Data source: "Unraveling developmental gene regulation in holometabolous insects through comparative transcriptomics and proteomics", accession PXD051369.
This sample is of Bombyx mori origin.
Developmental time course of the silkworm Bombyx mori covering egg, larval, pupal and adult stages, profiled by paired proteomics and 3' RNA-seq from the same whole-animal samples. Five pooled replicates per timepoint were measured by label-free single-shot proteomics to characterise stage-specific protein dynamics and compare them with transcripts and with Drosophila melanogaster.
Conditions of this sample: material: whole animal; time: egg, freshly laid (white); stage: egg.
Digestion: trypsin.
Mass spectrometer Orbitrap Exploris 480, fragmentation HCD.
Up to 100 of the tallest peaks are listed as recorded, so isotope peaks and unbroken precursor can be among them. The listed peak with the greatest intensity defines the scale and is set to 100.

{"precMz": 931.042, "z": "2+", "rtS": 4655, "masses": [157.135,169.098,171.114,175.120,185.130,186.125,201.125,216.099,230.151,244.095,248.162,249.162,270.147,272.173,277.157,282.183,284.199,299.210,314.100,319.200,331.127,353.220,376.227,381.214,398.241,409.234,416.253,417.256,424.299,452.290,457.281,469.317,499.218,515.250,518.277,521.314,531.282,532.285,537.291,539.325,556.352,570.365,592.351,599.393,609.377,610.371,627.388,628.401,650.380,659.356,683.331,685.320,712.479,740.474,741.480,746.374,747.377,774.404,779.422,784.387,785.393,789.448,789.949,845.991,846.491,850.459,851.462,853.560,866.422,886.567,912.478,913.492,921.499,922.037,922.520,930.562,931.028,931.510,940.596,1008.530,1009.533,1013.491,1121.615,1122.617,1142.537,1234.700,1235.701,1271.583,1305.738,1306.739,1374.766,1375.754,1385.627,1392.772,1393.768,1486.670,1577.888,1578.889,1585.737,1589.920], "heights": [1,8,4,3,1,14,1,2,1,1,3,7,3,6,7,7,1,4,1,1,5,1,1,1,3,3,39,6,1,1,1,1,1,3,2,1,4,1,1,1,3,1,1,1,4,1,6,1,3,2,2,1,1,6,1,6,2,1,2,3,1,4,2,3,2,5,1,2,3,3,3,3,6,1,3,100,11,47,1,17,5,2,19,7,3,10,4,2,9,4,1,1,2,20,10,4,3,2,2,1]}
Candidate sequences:
- AVLK[+57.0215]SAILSAAELQHPR (90%)
Mods: carbamidomethylation on K4
Molecular formula: C82H141N25O24
Calculated monoisotopic mass: 1860.0581 Da
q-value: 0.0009
Identified fragments: 175.120 y1 | 272.173 y2 | 409.234 y3 | 537.291 y4 | 650.380 y5 | 779.422 y6 | 850.459 y7 | 921.499 y8 | 1008.530 y9 | 1121.615 y10 | 1234.700 y11 | 1305.738 y12 | 1392.772 y13 | 1577.888 y14 | 789.448 y14++ | 845.991 y15++ | 171.114 b2 | 284.199 b3 | 469.317 b4 | 556.352 b5 | 627.388 b6 | 740.474 b7 | 853.560 b8 | 940.596 b9 | 1589.920 b15 | 1374.766 y13-H2O | 1375.754 y13-NH3 | 452.290 b4-NH3 | 539.325 b5-NH3 | 609.377 b6-H2O | 599.393 a6 | 712.479 a7 | 922.037 precursor-H2O++ | 157.135 internal AI-CO | 185.130 internal AI | 201.125 internal LS | 299.210 internal LK[+57.0215] | 457.281 internal LK[+57.0215]SA | 741.480 b7 iso1 | 789.949 y14++ iso1 | 846.491 y15++ iso1 | 851.462 y7 iso1 | 1009.533 y9 iso1 | 1122.617 y10 iso1 | 1235.701 y11 iso1 | 1306.739 y12 iso1 | 1393.768 y13 iso1 | 1578.889 y14 iso1